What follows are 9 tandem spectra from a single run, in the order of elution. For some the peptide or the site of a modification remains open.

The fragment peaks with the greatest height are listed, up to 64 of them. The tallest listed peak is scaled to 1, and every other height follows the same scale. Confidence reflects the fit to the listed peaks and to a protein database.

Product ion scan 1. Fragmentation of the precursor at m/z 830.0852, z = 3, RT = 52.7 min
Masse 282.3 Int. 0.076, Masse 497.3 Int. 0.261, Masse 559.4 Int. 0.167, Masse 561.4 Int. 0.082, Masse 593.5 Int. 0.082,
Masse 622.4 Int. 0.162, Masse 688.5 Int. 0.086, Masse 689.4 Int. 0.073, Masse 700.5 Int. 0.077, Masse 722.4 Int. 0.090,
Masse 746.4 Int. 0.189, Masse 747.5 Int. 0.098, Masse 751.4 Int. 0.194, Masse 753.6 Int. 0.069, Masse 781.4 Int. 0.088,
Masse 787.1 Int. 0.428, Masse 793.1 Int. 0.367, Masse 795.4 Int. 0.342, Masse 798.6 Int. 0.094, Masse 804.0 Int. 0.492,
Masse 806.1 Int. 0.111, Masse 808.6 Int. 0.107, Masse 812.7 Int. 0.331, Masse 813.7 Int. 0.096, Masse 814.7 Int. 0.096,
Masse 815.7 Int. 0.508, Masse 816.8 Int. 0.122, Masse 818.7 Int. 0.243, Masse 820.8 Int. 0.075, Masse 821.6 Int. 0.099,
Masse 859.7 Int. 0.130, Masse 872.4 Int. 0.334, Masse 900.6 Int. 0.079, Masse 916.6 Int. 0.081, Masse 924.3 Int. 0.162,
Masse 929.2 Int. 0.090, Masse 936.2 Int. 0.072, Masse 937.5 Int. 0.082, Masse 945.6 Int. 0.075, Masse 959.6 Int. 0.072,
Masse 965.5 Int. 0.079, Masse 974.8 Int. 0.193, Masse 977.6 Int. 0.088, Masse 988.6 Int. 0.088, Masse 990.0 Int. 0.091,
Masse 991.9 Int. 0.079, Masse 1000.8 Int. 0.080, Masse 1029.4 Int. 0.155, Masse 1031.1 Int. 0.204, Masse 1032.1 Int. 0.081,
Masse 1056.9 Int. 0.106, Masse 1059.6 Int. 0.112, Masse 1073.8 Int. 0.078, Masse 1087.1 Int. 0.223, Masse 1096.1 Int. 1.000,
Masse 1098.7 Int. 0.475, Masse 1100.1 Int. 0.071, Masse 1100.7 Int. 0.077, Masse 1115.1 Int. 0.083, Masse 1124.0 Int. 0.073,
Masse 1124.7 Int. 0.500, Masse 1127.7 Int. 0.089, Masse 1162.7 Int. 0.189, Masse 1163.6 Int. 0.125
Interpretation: [Carbamidomethyl]-IKELTERAEDEEEINAELTAK [45%]; IK[Carbamidomethyl]ELTERAEDEEEINAELTAK [20%]; IKE[Carbamidomethyl]LTERAEDEEEINAELTAK [10%]
Positional isomers that this scan does not fully resolve.
Measured neutral mass: 2487.234 Da
Annotation (first sequence):
b2-NH3+ 282.3
y10++ 559.4
y5+ 561.4
y7+ 746.4
y7+ isotope 747.5
y14++ 781.4
b13++ 815.7
y15++ or y8+ 859.7
b14++ 872.4
y16++ 924.3
b15++ 929.2
y17-H2O++ 965.5
y17++ 974.8
y9+ 988.6
b17++ 1029.4
y18++ 1031.1
b20-H2O++ 1162.7

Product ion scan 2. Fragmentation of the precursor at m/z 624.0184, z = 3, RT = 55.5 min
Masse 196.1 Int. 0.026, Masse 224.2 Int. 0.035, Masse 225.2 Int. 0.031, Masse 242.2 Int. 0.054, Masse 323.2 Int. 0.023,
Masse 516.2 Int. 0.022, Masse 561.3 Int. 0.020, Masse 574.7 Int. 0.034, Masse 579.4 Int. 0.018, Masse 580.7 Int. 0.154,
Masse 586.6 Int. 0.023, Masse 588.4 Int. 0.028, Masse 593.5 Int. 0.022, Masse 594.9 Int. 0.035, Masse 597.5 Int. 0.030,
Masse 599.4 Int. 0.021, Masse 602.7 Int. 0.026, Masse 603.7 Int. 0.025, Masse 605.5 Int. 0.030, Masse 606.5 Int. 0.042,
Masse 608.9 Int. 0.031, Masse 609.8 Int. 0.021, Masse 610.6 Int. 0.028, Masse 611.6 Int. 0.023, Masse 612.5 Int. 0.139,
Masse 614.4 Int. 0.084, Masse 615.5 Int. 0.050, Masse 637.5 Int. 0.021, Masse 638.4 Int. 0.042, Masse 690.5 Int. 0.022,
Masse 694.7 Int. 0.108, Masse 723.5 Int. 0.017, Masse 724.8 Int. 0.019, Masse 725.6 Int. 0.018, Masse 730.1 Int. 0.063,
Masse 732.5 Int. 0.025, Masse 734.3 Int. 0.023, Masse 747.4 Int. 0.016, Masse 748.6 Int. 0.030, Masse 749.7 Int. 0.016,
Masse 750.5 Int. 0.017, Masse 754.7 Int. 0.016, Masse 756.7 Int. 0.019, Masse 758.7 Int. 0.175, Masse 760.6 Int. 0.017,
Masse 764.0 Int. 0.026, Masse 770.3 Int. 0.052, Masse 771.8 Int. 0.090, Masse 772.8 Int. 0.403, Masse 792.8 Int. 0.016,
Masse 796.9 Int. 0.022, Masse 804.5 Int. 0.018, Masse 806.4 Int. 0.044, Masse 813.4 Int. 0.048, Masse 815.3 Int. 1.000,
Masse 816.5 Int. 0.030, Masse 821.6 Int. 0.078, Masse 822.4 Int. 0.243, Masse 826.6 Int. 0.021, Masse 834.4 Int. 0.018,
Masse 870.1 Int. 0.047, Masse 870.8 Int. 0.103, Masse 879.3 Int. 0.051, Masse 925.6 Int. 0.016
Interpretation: IQLELNQVKSEID[Carbamidomethyl]RK [35%]; IQLELNQVK[Carbamidomethyl]SEIDRK [25%]; IQLELNQVKSEIDRK[Carbamidomethyl] [10%]
Positional isomers that this scan does not fully resolve.
Measured neutral mass: 1869.033 Da
Annotation (first sequence):
b2-H2O+ 224.2
b2+ 242.2
y4+ 588.4
b5+ 597.5
y10++ 637.5
y12++ 758.7
y13++ 815.3
b7-NH3+ 822.4

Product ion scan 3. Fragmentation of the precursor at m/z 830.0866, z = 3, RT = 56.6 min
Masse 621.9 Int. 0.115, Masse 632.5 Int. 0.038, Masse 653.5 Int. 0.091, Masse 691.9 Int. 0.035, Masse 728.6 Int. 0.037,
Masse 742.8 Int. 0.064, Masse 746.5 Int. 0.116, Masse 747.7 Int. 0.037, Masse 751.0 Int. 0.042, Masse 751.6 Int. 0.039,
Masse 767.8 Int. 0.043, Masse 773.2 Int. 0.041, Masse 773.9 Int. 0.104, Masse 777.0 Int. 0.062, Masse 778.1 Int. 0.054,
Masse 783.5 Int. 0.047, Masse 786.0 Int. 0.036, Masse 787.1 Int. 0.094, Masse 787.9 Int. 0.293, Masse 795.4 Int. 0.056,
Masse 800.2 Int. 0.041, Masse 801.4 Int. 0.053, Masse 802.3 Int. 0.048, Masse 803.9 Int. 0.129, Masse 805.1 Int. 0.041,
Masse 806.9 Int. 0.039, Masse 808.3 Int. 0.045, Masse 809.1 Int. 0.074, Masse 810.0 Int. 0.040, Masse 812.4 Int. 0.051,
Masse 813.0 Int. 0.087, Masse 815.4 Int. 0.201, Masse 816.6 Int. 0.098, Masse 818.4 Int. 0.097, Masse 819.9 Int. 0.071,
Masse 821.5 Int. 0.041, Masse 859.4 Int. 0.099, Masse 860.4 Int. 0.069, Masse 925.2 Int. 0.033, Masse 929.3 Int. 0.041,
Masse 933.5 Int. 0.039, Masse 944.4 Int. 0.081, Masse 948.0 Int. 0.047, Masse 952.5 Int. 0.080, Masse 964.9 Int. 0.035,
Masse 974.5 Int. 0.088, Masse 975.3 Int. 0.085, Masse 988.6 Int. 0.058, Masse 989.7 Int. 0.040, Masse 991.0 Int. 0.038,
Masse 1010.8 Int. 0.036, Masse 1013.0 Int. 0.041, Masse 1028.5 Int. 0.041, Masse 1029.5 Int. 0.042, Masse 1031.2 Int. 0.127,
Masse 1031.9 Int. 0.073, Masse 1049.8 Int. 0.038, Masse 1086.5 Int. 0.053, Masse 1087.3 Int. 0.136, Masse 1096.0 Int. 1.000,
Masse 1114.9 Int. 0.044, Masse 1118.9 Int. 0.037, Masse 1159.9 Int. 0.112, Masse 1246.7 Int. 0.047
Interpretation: [Carbamidomethyl]-IKELTERAEDEEEINAELTAK [55%]; IK[Carbamidomethyl]ELTERAEDEEEINAELTAK [10%]
Positional isomers that this scan does not fully resolve.
Measured neutral mass: 2487.238 Da
Annotation (first sequence):
b10++ 621.9
y7+ 746.5
y7+ isotope 747.7
b13++ 815.4
y8+ or y15++ 859.4
y17++ 974.5
y9+ 988.6
y9+ isotope 989.7
y18++ 1031.2
y20++ 1159.9
y11+ 1246.7

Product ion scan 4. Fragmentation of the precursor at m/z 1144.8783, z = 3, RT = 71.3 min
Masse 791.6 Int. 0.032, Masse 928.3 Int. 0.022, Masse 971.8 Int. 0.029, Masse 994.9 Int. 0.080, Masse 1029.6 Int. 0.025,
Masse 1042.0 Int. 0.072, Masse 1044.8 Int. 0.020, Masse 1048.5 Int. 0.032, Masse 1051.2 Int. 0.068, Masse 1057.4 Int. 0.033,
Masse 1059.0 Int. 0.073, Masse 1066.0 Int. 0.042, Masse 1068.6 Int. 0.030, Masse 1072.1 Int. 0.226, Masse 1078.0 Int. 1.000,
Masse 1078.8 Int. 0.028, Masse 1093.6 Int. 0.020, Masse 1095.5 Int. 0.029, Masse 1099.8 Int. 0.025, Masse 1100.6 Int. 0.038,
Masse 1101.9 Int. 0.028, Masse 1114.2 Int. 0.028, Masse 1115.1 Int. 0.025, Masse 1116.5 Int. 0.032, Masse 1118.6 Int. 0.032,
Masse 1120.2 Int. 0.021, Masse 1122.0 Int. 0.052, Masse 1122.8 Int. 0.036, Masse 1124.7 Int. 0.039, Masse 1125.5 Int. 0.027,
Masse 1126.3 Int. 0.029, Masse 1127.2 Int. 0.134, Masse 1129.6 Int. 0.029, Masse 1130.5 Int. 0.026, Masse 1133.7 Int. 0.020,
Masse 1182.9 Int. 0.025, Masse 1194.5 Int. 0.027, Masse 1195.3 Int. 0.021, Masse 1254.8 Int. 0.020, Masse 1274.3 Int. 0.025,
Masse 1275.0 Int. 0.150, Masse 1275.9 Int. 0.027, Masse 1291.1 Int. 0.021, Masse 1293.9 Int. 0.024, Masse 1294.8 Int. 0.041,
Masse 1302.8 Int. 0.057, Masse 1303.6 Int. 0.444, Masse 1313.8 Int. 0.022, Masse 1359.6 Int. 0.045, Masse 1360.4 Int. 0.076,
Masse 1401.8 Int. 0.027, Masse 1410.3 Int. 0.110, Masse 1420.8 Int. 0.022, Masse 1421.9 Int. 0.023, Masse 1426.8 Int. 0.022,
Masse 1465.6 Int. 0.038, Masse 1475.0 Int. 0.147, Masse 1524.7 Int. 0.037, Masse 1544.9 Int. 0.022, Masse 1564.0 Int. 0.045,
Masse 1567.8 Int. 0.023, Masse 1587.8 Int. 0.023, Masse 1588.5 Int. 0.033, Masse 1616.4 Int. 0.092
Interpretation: SLPSVETLGC[Carbamidomethyl]TSVIC[Carbamidomethyl]SDK[Carboxymethyl]TGTLTTNQMSVC[Carbamidomethyl]K [65%]
Measured neutral mass: 3431.613 Da
Annotation:
y17++ 994.9
y9+ 1068.6
y29+++ 1078.0
y22++ 1275.0
y23++ 1303.6
y26++ 1475.0
y27++ 1524.7
y29++ 1616.4

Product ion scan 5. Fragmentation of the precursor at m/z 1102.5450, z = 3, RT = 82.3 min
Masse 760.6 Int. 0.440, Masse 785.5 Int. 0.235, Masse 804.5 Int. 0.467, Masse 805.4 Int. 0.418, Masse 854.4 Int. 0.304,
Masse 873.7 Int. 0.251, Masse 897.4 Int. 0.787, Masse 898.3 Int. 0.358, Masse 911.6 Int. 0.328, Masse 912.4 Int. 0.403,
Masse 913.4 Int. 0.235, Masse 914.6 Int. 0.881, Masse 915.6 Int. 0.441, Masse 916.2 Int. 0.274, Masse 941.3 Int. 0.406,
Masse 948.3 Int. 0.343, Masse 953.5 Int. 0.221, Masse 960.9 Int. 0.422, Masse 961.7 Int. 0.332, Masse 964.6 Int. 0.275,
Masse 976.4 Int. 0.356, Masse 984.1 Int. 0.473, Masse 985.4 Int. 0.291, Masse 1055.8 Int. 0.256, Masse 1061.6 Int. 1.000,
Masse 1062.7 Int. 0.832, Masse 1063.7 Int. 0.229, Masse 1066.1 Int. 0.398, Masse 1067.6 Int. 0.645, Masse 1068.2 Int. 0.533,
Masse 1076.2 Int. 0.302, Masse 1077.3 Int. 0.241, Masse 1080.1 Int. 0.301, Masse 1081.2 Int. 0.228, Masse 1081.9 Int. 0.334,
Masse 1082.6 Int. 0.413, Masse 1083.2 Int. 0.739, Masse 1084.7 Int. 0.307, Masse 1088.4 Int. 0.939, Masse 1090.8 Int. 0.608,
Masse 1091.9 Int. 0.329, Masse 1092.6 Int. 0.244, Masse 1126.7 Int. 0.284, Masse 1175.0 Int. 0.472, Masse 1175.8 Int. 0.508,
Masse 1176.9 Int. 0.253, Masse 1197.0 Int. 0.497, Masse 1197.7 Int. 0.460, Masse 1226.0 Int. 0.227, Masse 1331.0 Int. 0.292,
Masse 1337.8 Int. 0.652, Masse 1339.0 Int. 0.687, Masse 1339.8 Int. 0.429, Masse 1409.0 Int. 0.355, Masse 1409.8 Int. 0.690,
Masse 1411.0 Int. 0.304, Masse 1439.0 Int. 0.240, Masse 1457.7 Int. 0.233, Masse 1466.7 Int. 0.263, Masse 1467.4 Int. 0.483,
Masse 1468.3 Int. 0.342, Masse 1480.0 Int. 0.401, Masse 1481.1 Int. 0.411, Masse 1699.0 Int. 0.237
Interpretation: [Carbamyl]-QREEQAEPDGTEVADKAAYLTSLNSADLLK [70%]
Measured neutral mass: 3304.613 Da
Annotation:
y7+ 760.6
b6+ 785.5
y15++ 804.5
y8+ 873.7
y9+ 960.9
y9+ isotope 961.7
b18++ 985.4
y10+ 1061.6
y10+ isotope 1062.7
y21++ 1090.8
b9+ 1126.7
y11+ 1175.0
y23++ 1197.0
b24++ 1331.0
y12+ 1337.8
y12+ isotope 1339.0
y13+ 1409.0
b26++ 1409.8
b27++ 1467.4
y14+ 1480.0
b15+ 1699.0

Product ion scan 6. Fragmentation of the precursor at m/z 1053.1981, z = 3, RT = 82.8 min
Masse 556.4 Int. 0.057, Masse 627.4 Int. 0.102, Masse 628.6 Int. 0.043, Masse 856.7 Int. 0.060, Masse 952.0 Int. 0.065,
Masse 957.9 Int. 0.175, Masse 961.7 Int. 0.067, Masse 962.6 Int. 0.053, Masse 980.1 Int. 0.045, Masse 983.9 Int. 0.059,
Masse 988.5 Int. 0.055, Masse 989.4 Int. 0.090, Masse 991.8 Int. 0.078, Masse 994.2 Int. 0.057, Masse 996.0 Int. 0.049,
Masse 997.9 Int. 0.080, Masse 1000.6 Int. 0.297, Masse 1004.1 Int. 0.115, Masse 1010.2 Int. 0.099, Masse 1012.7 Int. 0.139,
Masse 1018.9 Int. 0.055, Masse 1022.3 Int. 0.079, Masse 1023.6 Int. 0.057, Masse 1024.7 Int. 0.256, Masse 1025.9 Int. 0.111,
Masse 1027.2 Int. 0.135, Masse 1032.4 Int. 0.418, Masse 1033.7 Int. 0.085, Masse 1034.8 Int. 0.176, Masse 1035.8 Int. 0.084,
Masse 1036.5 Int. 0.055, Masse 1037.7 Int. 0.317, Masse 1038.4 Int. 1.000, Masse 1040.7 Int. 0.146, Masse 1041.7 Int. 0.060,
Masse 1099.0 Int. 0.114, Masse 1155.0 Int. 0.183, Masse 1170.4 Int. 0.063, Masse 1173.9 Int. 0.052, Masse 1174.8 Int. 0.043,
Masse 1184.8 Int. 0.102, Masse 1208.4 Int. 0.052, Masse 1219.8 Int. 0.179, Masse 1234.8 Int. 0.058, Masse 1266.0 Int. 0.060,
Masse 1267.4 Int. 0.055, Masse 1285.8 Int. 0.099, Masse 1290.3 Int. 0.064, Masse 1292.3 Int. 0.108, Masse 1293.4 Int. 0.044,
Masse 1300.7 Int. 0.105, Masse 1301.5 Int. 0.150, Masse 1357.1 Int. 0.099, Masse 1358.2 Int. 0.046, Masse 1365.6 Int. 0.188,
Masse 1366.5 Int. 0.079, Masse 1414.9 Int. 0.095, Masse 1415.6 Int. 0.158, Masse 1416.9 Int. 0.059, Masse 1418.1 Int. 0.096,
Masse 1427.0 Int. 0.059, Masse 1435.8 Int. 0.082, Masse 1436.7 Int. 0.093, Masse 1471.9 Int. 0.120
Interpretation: SKIVEYLQ[Deamidated]SYDEITAMTGDGVNDAPALKK [35%]; SKIVEYLQSYDEITAMTGDGVNDAPALKK via the M+1 peak [35%]
A deamidated peptide is hard to tell from a heavier isotope of the unmodified one.
Measured neutral mass: 3156.572 Da
Annotation (first sequence):
y5+ 556.4
y6+ 627.4
y6+ isotope 628.6
y8+ 856.7
y10+ 1012.7
y21++ 1099.0
y12+ 1184.8
y23++ 1219.8
y13+ 1285.8
y24++ or b24++ 1301.5
y25++ 1365.6
y26++ 1415.6
y14+ 1416.9
y27++ 1471.9

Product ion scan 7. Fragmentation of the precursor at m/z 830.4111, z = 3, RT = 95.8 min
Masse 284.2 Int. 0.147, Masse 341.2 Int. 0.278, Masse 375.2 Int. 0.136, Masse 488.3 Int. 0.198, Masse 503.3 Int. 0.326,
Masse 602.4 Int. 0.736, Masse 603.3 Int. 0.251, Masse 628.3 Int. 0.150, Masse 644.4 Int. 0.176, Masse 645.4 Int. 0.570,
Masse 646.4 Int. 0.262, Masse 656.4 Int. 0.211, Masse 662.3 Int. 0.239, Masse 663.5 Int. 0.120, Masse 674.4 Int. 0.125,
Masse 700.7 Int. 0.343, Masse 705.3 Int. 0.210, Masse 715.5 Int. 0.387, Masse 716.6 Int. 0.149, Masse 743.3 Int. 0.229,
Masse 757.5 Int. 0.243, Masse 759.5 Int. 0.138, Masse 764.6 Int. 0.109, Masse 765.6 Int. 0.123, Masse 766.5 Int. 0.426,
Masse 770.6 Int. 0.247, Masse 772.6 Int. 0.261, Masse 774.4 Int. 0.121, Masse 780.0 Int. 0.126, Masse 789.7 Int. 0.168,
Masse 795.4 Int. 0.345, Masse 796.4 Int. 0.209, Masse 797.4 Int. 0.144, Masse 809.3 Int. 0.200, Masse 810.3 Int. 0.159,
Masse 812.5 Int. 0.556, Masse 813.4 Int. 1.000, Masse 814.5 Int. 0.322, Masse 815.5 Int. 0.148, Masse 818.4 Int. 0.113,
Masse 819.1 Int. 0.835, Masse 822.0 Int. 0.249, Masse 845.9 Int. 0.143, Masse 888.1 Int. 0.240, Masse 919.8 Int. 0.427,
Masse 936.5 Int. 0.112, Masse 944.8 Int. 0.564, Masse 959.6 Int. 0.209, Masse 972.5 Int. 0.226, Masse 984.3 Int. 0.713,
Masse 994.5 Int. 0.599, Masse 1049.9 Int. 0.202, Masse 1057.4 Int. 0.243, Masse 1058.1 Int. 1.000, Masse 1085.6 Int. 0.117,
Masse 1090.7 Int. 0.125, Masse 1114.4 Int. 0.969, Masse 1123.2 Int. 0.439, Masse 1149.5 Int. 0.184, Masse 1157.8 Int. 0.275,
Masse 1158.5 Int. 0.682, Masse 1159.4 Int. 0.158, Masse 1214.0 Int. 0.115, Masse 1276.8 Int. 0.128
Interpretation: [Carbamidomethyl]-KLETDISQIQGEMEDIVQEAR [35%]; K[Carbamidomethyl]LETDISQIQGEMEDIVQEAR [25%]; KLETD[Carbamidomethyl]ISQIQGEMEDIVQEAR [10%]; KLE[Carbamidomethyl]TDISQIQGEMEDIVQEAR [5%]
Positional isomers that this scan does not fully resolve.
Measured neutral mass: 2488.211 Da
Annotation (first sequence):
y3+ 375.2
y4+ 503.3
y5+ 602.4
y5+ isotope 603.3
b5+ 644.4
b12++ 700.7
y6+ 715.5
y6+ isotope 716.6
b6+ 757.5
y13++ 759.5
b15++ 888.1
b16++ 944.8
y8+ 959.6
b8+ 972.5
b18++ 1058.1
b9+ 1085.6
y9+ 1090.7
b20++ 1158.5
y11+ 1276.8

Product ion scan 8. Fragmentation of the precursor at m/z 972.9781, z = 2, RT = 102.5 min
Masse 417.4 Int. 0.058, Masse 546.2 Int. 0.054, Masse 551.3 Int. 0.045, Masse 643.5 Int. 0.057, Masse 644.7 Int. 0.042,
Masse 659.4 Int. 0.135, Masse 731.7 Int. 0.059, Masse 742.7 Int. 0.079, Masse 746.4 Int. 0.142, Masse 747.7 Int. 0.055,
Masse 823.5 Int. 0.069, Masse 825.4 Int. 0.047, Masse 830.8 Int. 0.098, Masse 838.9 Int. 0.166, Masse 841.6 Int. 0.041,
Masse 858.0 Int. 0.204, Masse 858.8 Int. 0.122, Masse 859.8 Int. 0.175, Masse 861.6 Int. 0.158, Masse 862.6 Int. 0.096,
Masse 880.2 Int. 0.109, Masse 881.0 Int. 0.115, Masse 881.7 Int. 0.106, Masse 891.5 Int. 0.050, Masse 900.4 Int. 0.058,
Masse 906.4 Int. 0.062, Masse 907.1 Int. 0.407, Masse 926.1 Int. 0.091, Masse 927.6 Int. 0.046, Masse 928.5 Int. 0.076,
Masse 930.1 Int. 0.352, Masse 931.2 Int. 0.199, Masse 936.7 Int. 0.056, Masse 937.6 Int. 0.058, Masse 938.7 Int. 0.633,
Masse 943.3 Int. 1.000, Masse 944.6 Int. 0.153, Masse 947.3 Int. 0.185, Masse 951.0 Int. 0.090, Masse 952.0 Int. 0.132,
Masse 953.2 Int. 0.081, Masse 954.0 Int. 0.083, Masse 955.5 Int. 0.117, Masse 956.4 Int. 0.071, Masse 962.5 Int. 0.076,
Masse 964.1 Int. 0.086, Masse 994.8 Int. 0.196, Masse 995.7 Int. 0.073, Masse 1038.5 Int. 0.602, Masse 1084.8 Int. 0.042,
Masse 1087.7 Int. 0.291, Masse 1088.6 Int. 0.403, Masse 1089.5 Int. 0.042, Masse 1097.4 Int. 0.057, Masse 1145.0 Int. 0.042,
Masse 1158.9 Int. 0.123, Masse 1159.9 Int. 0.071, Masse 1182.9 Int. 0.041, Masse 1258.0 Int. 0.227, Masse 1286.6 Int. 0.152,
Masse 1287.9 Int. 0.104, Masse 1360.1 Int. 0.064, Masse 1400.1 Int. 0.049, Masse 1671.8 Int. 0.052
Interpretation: [Carbamidomethyl]-DLMELQALIDSHFEAR [25%]; D[Carbamidomethyl]LMELQALIDSHFEAR [20%]; DLM[Carbamidomethyl]ELQALIDSHFEAR [15%]
Positional isomers that this scan does not fully resolve.
Measured neutral mass: 1943.942 Da
Annotation (first sequence):
b3+ 417.4
b4+ 546.2
b5+ or y5+ 659.4
y6+ 746.4
y14++ 830.8
y7+ 861.6
y7+ isotope 862.6
prec-H2O++ 964.1
b9+ 1084.8
y9+ 1087.7
y11+ or b11+ 1286.6
a14+ 1671.8

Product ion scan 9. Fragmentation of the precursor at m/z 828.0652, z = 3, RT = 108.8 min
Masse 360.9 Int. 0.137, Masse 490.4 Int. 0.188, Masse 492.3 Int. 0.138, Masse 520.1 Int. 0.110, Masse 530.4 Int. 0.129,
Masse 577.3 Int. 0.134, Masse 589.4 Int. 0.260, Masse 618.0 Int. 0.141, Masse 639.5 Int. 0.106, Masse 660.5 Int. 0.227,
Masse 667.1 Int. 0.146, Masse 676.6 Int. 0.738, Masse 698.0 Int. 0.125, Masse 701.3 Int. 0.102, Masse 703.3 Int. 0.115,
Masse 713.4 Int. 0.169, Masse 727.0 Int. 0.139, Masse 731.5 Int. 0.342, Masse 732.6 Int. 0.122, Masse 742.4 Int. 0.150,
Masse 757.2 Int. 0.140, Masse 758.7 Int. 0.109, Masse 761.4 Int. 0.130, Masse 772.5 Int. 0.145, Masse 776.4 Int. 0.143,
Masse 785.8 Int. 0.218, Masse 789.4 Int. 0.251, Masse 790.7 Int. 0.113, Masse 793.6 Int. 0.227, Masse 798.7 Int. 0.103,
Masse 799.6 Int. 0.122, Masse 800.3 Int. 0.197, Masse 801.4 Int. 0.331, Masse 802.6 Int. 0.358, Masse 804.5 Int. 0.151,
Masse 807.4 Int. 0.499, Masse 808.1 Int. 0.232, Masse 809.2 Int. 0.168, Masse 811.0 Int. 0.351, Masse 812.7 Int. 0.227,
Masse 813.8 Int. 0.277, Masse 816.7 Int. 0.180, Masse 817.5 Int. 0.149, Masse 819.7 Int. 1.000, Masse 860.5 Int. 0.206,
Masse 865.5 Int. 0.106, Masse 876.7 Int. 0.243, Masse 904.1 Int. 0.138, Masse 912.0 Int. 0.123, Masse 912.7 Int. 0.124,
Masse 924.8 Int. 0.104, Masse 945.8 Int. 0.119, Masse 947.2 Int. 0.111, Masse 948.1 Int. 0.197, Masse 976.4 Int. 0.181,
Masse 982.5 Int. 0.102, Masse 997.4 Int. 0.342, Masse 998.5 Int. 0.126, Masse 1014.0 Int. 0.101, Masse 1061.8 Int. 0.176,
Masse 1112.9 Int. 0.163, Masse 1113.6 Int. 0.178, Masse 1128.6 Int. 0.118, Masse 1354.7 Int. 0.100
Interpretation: [Carbamidomethyl]-TASEMVLADDNFSTIVAAVEEGR [40%]
Measured neutral mass: 2481.174 Da
Annotation:
y4+ 490.4
b5+ 577.3
y5+ 589.4
y6+ 660.5
b12++ 676.6
y7-H2O+ 713.4
y7+ 731.5
y7+ isotope 732.6
b7+ 789.4
b8+ 860.5
b16++ 876.7
y17++ 904.1
b17++ 912.0
b19++ 997.4
b20++ 1061.8

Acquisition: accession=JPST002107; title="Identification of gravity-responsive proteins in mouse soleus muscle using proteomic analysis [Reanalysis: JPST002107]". The sample comes from Mus musculus. The digestion used trypsin. MS instrument: LTQ Orbitrap Elite | fragmentation: CID. Fragment m/z values are accurate only to about 0.5.